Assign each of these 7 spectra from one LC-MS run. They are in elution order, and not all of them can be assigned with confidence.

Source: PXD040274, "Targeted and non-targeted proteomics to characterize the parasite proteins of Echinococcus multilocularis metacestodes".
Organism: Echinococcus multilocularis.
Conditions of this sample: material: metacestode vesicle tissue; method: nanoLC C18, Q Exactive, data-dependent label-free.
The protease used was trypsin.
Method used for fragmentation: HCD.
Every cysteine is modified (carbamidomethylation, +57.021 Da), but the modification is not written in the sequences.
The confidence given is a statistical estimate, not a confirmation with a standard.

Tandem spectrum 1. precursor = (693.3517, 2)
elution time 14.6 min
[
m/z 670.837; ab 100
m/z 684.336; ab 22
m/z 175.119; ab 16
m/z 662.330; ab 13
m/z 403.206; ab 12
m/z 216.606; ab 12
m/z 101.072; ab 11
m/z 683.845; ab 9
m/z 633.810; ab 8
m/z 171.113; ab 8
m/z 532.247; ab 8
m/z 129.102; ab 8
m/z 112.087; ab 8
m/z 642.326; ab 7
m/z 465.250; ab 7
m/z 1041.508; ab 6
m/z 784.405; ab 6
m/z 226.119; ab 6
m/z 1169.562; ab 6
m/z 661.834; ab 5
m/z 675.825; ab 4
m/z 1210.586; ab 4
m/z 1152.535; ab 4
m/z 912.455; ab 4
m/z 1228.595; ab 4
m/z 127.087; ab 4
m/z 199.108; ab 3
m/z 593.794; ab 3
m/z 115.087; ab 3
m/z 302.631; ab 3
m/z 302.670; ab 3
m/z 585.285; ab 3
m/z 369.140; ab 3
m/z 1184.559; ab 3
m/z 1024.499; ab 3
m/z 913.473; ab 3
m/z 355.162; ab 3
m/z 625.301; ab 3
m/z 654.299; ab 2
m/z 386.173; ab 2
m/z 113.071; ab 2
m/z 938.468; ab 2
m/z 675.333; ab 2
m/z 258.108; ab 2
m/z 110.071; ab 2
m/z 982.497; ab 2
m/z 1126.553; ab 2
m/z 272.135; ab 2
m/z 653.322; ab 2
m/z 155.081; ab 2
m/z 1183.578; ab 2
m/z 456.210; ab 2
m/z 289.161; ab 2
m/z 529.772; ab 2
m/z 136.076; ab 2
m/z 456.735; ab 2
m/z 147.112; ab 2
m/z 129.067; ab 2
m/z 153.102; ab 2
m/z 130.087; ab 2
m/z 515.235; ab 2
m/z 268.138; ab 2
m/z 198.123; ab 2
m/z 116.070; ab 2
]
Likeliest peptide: TPQEQLRENNR as its M+1 isotope (confident)
Neutral mass: 1384.689 Da (M+1 peak)
Residues whose order the peaks leave open: Q5-R7
What each peak is:
mz,ion
101.072,Imm-Q
112.087,Imm-R-NH3
171.113,a2
175.119,y1
199.108,b2
272.135,y2-NH3
289.161,y2
355.162,internal PQE
386.173,y3-NH3
403.206,y3
456.210,b4
456.735,y7-NH3++
465.250,y7++
529.772,y8++
532.247,y4
585.285,y9-NH3++
593.794,y9++
633.810,y10-NH3++
642.326,y10++
683.845,precursor-H2O++
684.336,precursor-NH3++
784.405,y6-NH3
912.455,y7-NH3
982.497,b8
1041.508,y8-NH3
1169.562,y9-NH3
1210.586,b10

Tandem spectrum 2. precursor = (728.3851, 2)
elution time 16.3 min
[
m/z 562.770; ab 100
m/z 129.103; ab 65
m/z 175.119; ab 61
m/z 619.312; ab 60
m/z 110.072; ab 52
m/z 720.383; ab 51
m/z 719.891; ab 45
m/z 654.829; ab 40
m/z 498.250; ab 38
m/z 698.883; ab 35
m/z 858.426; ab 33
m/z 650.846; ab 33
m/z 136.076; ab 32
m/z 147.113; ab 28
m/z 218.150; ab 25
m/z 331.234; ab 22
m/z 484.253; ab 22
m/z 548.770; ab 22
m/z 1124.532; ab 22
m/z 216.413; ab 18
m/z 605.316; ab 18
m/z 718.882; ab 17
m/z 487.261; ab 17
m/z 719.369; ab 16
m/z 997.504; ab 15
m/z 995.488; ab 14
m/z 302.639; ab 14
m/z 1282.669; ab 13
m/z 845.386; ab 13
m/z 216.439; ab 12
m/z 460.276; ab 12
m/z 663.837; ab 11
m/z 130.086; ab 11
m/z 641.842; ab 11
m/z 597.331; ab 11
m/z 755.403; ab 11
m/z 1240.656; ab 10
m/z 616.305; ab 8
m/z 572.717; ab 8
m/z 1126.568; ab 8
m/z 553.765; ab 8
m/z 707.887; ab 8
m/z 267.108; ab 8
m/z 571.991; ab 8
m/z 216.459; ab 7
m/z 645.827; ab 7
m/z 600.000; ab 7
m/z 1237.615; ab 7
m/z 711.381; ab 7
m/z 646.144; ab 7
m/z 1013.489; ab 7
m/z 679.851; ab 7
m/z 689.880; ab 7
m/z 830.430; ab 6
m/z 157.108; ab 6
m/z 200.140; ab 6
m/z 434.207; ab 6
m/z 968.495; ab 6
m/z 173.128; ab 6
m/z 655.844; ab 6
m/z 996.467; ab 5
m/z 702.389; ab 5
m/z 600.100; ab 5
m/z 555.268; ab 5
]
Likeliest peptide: KRSDELEHELAK as its M+1 isotope (confident)
Neutral mass: 1454.756 Da (M+1 peak)
Residues whose order the peaks leave open: R2-D4, L6-E7
What each peak is:
mz,ion
110.072,Imm-H
129.103,y1-H2O
130.086,y1-NH3
147.113,y1
200.140,y2-H2O
218.150,y2
267.108,internal EH
331.234,y3
460.276,y4
487.261,b4
498.250,b8++
553.765,b9-H2O++
562.770,b9++
597.331,y5
616.305,b5
619.312,b10++
645.827,b11-H2O++
654.829,b11++
663.837,y11++
711.381,b6-H2O
718.882,precursor-H2O++
719.369,precursor-NH3++
858.426,b7
968.495,y8
995.488,b8
1124.532,b9
1237.615,b10

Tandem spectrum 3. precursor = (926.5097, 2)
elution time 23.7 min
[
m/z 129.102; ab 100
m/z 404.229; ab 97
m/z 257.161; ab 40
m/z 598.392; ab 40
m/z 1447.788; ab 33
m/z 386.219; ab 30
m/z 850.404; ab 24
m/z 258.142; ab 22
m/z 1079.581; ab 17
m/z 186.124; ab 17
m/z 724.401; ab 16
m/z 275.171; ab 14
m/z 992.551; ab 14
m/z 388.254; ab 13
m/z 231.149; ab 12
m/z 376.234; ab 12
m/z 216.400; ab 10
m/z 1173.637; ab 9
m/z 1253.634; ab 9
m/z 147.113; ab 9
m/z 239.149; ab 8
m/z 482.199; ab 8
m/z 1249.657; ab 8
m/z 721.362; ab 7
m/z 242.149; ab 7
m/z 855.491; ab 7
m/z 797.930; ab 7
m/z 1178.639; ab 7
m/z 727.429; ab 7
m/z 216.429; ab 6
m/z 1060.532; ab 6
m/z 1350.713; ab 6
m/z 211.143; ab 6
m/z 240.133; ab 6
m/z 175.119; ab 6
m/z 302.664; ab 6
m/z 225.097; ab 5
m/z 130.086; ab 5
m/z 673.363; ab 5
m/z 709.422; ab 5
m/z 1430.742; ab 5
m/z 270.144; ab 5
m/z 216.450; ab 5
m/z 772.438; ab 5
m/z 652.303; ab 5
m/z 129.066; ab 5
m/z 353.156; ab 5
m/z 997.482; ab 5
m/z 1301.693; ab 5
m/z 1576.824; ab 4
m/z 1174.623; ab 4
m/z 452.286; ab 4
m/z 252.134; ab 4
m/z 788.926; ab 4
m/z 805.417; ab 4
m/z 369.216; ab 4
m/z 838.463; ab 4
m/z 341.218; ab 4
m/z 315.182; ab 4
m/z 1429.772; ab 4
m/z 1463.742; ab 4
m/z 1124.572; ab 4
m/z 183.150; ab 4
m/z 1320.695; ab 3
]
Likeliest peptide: AGKFPTAVSHQEPLLQK as its M+1 isotope (confident)
Neutral mass: 1851.005 Da (M+1 peak)
Residues whose order the peaks leave open: A1-G2, P5-A7, P13-L14
What each peak is:
mz,ion
129.066,b2
129.102,y1-H2O
130.086,y1-NH3
147.113,y1
183.150,internal PL-CO
186.124,internal GK
211.143,internal PL
225.097,internal SH
239.149,b3-H2O
240.133,b3-NH3
242.149,internal LQ
252.134,internal PTA-H2O
257.161,b3
258.142,y2-NH3
270.144,internal PTA
275.171,y2
353.156,internal SHQ
376.234,a4
386.219,b4-H2O
388.254,y3
404.229,b4
452.286,internal PLLQ
482.199,internal SHQE
598.392,y5
673.363,b7
709.422,y6-H2O
724.401,y13++
727.429,y6
772.438,b8
788.926,b15++
797.930,y14++
838.463,y7-NH3
855.491,y7
992.551,y8
1079.581,y9
1124.572,b11
1178.639,y10
1253.634,b12
1429.772,y13-H2O
1430.742,y13-NH3
1447.788,y13
1463.742,b14
1576.824,b15

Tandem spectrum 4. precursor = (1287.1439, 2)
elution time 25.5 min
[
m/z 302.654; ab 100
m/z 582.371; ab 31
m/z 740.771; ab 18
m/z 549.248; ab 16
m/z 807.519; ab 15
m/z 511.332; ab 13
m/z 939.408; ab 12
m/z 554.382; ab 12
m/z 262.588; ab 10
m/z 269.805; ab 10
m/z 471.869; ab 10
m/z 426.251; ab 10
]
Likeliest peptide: LRQIAPGVVQQSQTICNECNGAK as its M+2 isotope (possible)
Neutral mass: 2572.273 Da (M+2 peak)
What each peak is:
mz,ion
511.332,b4
549.248,y5
582.371,b5

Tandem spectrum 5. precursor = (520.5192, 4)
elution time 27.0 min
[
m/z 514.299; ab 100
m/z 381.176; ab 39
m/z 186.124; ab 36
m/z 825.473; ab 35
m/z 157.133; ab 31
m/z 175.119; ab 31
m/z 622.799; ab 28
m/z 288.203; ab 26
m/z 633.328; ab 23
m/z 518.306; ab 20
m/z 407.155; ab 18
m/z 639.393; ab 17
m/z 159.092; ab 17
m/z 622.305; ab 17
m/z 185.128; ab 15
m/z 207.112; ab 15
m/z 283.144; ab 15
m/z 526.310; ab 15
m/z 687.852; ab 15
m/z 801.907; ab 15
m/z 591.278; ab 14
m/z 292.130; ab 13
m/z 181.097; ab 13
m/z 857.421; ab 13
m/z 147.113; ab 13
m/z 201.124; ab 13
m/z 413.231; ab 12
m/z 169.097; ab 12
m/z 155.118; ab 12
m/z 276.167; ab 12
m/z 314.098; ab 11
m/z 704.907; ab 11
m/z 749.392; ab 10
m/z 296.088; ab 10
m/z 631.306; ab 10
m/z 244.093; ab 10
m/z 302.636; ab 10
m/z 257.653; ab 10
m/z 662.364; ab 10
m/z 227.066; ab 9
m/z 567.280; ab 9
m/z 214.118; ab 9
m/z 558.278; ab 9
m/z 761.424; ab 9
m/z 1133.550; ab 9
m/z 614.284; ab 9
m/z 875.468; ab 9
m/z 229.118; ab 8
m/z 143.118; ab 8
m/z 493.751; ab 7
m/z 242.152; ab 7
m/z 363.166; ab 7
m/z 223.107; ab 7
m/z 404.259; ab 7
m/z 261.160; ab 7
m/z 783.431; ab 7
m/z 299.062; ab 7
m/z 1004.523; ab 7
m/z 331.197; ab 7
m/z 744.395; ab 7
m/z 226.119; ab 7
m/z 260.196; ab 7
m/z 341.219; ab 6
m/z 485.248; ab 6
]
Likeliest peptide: LAYQDILQEENKDNKTR as its M+1 isotope (confident)
Neutral mass: 2078.048 Da (M+1 peak)
Residues whose order the peaks leave open: L1-A2, Y3-Q4
What each peak is:
mz,ion
157.133,a2
175.119,y1
185.128,b2
276.167,y2
363.166,internal AYQ
404.259,y3
407.155,internal YQD
493.751,y8-H2O++
518.306,y4
558.278,y9-H2O++
567.280,y9++
591.278,b5
622.305,y10-H2O++
622.799,y10-NH3++
631.306,y10++
633.328,y5
687.852,y11++
744.395,y12++
761.424,y6
801.907,y13++
857.421,y14-NH3++
875.468,y7
1004.523,y8
1133.550,y9

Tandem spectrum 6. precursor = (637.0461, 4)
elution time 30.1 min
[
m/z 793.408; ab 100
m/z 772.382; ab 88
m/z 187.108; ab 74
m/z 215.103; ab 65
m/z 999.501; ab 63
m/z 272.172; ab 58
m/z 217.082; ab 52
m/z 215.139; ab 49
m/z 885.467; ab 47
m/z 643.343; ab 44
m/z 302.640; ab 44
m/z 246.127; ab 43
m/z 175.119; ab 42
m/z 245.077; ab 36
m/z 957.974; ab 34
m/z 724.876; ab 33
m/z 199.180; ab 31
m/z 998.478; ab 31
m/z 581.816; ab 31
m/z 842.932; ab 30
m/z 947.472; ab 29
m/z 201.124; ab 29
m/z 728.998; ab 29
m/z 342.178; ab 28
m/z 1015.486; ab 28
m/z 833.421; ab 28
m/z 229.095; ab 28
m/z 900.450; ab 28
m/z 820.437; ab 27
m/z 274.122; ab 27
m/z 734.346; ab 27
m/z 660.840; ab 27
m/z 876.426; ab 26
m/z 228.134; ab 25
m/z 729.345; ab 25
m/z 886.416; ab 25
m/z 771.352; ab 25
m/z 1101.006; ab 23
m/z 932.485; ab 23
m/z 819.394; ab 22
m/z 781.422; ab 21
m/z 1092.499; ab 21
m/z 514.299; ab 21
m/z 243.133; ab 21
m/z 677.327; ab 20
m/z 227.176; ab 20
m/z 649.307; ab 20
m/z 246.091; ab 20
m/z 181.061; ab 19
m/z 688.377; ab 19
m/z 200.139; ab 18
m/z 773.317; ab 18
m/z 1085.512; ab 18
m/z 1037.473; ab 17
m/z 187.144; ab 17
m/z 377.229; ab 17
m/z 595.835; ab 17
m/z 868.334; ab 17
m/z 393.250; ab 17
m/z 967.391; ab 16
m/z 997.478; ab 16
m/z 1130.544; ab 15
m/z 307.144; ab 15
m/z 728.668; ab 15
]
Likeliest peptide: VDEGNDDDVHEEAADRLRDFVK as its M+1 isotope (probable)
Neutral mass: 2544.155 Da (M+1 peak)
Residues whose order the peaks leave open: V1-D2, G4-N5, A13-D19, F20-K22
What each peak is:
mz,ion
187.108,a2
215.103,b2
246.127,y4-NH3++
393.250,y3
595.835,y10++
677.327,y17+++
724.876,y12++
734.346,y19+++
793.408,y13++
842.932,y14++
900.450,y15++
957.974,y16++
1015.486,y17++
1092.499,y19-NH3++
1101.006,y19++

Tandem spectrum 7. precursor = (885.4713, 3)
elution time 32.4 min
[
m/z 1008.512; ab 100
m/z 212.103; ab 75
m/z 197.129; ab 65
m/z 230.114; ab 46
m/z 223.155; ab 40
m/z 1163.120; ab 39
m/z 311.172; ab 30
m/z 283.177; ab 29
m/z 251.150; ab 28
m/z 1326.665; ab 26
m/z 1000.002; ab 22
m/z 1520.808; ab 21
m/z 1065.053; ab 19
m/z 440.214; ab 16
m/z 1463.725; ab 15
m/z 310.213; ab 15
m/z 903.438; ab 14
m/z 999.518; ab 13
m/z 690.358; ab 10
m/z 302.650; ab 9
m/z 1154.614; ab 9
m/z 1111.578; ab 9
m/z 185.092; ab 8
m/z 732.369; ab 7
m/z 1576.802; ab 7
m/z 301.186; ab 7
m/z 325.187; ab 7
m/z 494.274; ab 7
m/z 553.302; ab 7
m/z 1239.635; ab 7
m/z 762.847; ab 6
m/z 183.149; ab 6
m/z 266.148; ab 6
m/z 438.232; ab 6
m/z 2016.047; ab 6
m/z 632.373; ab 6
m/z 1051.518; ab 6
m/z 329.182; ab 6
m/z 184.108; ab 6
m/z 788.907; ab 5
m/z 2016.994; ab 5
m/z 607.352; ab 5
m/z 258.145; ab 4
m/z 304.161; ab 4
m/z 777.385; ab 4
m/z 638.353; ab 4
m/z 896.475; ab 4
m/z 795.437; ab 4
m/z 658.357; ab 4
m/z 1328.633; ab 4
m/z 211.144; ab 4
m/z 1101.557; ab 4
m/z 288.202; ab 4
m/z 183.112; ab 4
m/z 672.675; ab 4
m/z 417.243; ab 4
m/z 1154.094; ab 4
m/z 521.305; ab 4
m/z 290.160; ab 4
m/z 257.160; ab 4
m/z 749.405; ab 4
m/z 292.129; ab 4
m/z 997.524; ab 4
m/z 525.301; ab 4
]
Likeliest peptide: GATVPVIPINDLHSQNTTYSKLER as its M+1 isotope (confident)
Neutral mass: 2653.392 Da (M+1 peak)
Residues whose order the peaks leave open: G1-T3, P5-V6, P8-I9, N10-D11, S20-K21, E23-R24
What each peak is:
mz,ion
183.149,internal IP-CO
197.129,internal VP
211.144,internal IP
212.103,b3-H2O
223.155,internal LH-CO
230.114,b3
251.150,internal LH
301.186,a4
304.161,y2
310.213,internal PVI
311.172,b4-H2O
325.187,internal PIN
329.182,b4
417.243,y3
440.214,internal PIND
525.301,b6
553.302,internal PINDL
632.373,y5
690.358,internal PINDLH
732.369,y12++
788.907,y13++
795.437,y6
896.475,y7
903.438,y15++
997.524,y8
999.518,y17-H2O++
1000.002,y17-NH3++
1008.512,y17++
1065.053,y18++
1111.578,y9
1154.094,y20-H2O++
1154.614,y20-NH3++
1163.120,y20++
1239.635,y10
1326.665,y11
1463.725,y12
1576.802,y13